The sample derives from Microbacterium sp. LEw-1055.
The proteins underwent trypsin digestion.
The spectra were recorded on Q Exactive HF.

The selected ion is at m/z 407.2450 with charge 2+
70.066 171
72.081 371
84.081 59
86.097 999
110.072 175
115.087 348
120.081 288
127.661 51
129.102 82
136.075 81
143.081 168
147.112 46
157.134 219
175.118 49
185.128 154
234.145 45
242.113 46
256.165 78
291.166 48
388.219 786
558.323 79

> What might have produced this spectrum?
AALAVPGSK
Assignment confidence: 99%

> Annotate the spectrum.
147.11: y1, 234.15: y2, 291.17: y3, 388.22: y4, 558.32: y6, 143.08: b2, 256.17: b3, 129.10: y1-H2O, 115.09: a2, 157.13: internal-AL-CO, 185.13: internal-AL, 242.11: internal-PGS, 70.07: P immonium, 72.08: V immonium, 84.08: K-NH3 immonium, 86.10: L/I immonium

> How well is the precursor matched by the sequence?
By calculation the m/z is 407.2451, which means an error of -0.2 ppm.

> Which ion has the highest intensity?
m/z 86.097 is L/I immonium: the immonium ion of leucine or isoleucine.